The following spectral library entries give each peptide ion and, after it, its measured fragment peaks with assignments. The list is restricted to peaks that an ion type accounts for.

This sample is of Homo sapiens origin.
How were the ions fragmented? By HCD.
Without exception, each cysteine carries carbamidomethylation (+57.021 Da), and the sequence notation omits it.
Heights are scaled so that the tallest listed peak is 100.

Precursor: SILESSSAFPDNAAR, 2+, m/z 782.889
120.081 10 immonium F
173.129 45 a2
175.119 21 y1
183.113 9 b2-H2O
201.124 39 b2
215.140 11 internal-LE-CO
243.134 25 internal-LE
296.197 5 b3-H2O
312.156 12 internal-LES-H2O
314.209 10 b3
317.195 3 y3
327.132 3 internal-PDN
330.166 11 internal-LES
414.209 5 y4-NH3
425.241 4 b4-H2O
431.238 51 y4
546.264 5 y5
626.290 4 y12(2+)
643.318 100 y6
773.368 4 y7-NH3
790.388 40 y7
861.422 24 y8
948.466 19 y9
1035.498 19 y10
1122.535 26 y11
Confidence in the match: 99%

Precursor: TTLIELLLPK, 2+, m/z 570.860
129.102 7 y1-H2O
130.086 38 y1-NH3
147.112 7 y1
175.107 51 a2
185.092 30 b2-H2O
187.144 9 internal-TL-CO
197.127 4 internal-TL-H2O
199.180 22 internal-LI-CO
203.102 39 b2
215.138 8 internal-TL
226.154 18 y2-H2O
227.175 18 internal-LI
243.134 28 internal-IE
244.165 100 y2
298.176 60 b3-H2O
316.185 6 b3
356.217 48 internal-LIE
357.251 29 y3
469.301 52 internal-LIEL
583.408 20 y5
712.457 46 y6
825.542 47 y7
938.616 35 y8
Confidence in the match: 90%

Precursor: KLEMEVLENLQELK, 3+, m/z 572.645
129.102 23 y1-H2O
130.086 14 y1-NH3
147.113 22 y1
214.191 4 a2
215.139 20 internal-LE-CO
240.098 8 internal-QE-H2O
242.150 8 internal-LQ
242.186 9 b2
243.080 7 internal-EM-H2O
243.133 21 internal-LE
258.108 12 internal-QE
260.196 26 y2
261.090 10 internal-EM
353.180 5 internal-LQE-H2O
353.218 15 b3-H2O
356.193 6 internal-NLQ
360.158 10 internal-MEV
371.190 11 internal-LQE
371.228 34 b3
372.122 6 internal-EME-H2O
389.239 17 y3
390.133 8 internal-EME
485.235 10 internal-ENLQ
489.200 8 internal-EMEV
499.285 17 y4-H2O
500.272 28 y4-NH3
502.271 13 b4
517.296 29 y4
613.297 10 b5-H2O
614.289 5 b5-NH3
630.381 23 y5
631.307 44 b5
702.386 12 a6
712.368 13 b6-H2O
727.396 15 y6-NH3
730.379 100 b6
744.423 52 y6
843.462 23 b7
855.456 14 y7-H2O
856.446 20 y7-NH3
873.465 33 y7
969.523 5 y8-NH3
972.512 7 b8
986.546 7 y8
1086.555 6 b9
Confidence in the match: 99%

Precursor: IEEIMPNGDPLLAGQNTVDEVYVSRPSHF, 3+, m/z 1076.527
215.138 20 a2
216.097 3 internal-NT
217.136 4 internal-IM-CO
243.134 48 b2
245.132 4 internal-IM
259.092 15 internal-EE
326.168 3 internal-DPL
354.167 8 b3-H2O
372.176 91 b3
374.176 10 internal-EIM
384.152 23 internal-PNGD
457.264 11 a4
485.262 28 b4
487.228 4 y4
503.215 28 internal-EEIM
588.303 8 a5
616.298 12 b5
643.327 3 y5
730.364 18 y6
829.429 11 y7
953.440 3 y17(2+)
992.489 17 y8
1115.069 41 y20(2+)
1115.570 64 y20(2+) iso1
1201.091 9 y22(2+)
1220.604 10 y10
1258.106 4 y23(2+)
1298.150 15 y24-NH3(2+)
1306.649 100 y24(2+)
1335.649 8 y11
1372.167 18 y25(2+)
1393.711 3 b13
Confidence in the match: 99%

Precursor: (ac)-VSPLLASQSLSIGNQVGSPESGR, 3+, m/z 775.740
101.072 14 immonium Q
114.092 15 a1
175.119 25 y1
201.124 37 a2
211.108 33 b2-H2O
229.118 26 b2
298.212 13 internal-LLA
308.161 13 b3-H2O
319.174 18 y3
324.228 18 internal-PLL
395.267 9 internal-PLLA
439.256 21 b4
545.268 39 y5
552.341 17 b5
623.379 15 b6
632.300 18 y6
689.322 100 y7
788.391 43 y8
916.459 11 y9
1070.482 10 y11-NH3
1087.512 37 y11
1125.632 12 b11
1200.601 9 y12
1287.628 12 y13
Confidence in the match: 99%